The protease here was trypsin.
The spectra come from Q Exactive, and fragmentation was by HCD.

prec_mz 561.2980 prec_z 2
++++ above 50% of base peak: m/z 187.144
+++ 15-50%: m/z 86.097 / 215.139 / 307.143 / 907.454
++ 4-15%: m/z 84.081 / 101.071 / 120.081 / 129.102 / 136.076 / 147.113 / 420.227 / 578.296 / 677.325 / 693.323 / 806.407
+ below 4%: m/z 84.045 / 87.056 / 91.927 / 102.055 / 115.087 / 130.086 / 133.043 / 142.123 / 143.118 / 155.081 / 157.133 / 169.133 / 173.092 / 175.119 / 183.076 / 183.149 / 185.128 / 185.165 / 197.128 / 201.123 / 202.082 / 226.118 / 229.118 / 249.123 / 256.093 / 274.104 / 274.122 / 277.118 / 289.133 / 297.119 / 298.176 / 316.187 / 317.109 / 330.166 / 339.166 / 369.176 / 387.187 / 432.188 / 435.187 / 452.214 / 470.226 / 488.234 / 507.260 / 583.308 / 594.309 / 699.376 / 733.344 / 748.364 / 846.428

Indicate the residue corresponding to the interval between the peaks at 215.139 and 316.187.
With a residue mass of 101.048, threonine (T) matches the gap of 101.048.

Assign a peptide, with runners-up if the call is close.
TITIDASLC[Carbamidomethyl]K
Conf.: near certain, 99%

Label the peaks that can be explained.
147.113 is y1+ +K | 307.143 is y2+ +C[Carbamidomethyl] | 420.227 is y3+ +L | 507.260 is y4+ +S | 578.296 is y5+ +A | 693.323 is y6+ +D | 806.407 is y7+ +I | 907.454 is y8+ +T | 215.139 is b2+ +TI | 316.187 is b3+ +T | 129.102 is y1-H2O+ | 130.086 is y1-NH3+ | 289.133 is y2-H2O+ | 197.128 is b2-H2O+ | 298.176 is b3-H2O+ | 187.144 is a2+ | 201.123 is internal SL | 229.118 is internal ID | 256.093 is internal DAS-H2O | 274.104 is internal DAS | 274.122 is internal LC[Carbamidomethyl] | 330.166 is internal TID | 387.187 is internal IDAS | 432.188 is internal ASLC[Carbamidomethyl] | 84.081 is imm. K-NH3 | 86.097 is imm. L/I | 133.043 is imm. C(cam)

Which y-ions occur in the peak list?
y1, y2, y3, y4, y5, y6, y7 and y8.